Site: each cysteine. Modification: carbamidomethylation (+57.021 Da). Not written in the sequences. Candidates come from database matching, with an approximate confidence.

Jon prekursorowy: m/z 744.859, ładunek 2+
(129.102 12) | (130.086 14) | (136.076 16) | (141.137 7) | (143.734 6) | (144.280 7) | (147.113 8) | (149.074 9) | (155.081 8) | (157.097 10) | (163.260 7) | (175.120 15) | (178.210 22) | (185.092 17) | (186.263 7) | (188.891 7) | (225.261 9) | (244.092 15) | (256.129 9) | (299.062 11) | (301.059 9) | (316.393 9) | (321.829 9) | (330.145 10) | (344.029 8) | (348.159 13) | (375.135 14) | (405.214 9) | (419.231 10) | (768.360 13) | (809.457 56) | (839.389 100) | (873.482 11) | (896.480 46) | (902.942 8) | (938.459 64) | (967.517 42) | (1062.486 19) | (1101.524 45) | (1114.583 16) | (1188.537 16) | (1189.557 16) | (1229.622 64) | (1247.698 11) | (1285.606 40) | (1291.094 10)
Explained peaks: y(1) 175.120, y(7) 809.457, y(8) 896.480, y(9) 967.517, y(10) 1114.583, y(11) 1229.622, b(3) 375.135, internal ASP 256.129
Suggested sequence: MQDFASPGHVIMR
Certainty: 99%
Elemental formula: C64H101N19O18S2
Calculated mass: 1487.7013 Da
Backbone bonds with an ion: 6 of 12
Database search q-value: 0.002
Precursor neutral mass: 1487.703 Da

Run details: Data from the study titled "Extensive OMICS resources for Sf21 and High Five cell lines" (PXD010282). Species listed for the study: Spodoptera frugiperda and Trichoplusia ni. Recorded for this sample: strain: High Five; material: cells; extract: tryptic peptides, high pH reversed-phase prefractionated; method: MaxQuant Andromeda peak list, HCD FTMS. The peptides come from proteins digested with trypsin. Multiply charged fragments may be listed at their singly charged m/z, since the data were charge-deconvoluted.